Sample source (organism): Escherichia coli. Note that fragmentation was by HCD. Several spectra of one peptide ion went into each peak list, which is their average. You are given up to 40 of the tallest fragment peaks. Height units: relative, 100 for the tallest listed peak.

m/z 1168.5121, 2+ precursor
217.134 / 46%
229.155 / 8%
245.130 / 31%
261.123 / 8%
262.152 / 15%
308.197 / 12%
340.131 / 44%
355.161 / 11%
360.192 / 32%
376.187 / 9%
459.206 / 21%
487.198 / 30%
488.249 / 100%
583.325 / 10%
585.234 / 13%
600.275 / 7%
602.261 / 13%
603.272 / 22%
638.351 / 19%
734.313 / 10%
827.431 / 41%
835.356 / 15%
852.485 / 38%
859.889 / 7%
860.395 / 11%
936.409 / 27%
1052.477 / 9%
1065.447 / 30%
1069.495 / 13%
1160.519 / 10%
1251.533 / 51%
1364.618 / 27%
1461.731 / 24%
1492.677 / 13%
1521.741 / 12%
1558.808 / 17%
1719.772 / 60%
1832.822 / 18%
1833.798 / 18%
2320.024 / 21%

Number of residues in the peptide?
Number of residues: 20.

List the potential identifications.
GLGEM[+15.9949]NPEQLWETTMDPESR, probability 99%

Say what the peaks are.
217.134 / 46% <none>
229.155 / 8% <none>
245.130 / 31% <none>
261.123 / 8% <none>
262.152 / 15% <y(2)>
308.197 / 12% <none>
340.131 / 44% <none>
355.161 / 11% <int(PEQ)>
360.192 / 32% <none>
376.187 / 9% <none>
459.206 / 21% <none>
487.198 / 30% <none>
488.249 / 100% <y(4)>
583.325 / 10% <none>
585.234 / 13% <none>
600.275 / 7% <none>
602.261 / 13% <none>
603.272 / 22% <y(5)>
638.351 / 19% <none>
734.313 / 10% <y(6)>
827.431 / 41% <none>
835.356 / 15% <y(7)>
852.485 / 38% <none>
859.889 / 7% <y(14)²⁺>
860.395 / 11% <y(14)²⁺ M+1>
936.409 / 27% <y(8)>
1052.477 / 9% <none>
1065.447 / 30% <y(9)>
1069.495 / 13% <none>
1160.519 / 10% <none>
1251.533 / 51% <y(10)>
1364.618 / 27% <y(11)>
1461.731 / 24% <none>
1492.677 / 13% <y(12)>
1521.741 / 12% <none>
1558.808 / 17% <none>
1719.772 / 60% <none>
1832.822 / 18% <y(15)>
1833.798 / 18% <y(15) M+1>
2320.024 / 21% <none>

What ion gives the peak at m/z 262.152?
m/z: 262.152 | Ion: y(2) | Description: the last 2 residues (SR), charge 1+

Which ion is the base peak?
That peak, m/z 488.249, is y(4): the last 4 residues (PESR), charge 1+.

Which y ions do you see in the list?
y2, y4, y5, y6, y7, y8, y9, y10, y11, y12, y14 and y15.

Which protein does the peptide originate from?
DNA gyrase subunit B (gyrB, P0AES6), residues 741 to 760.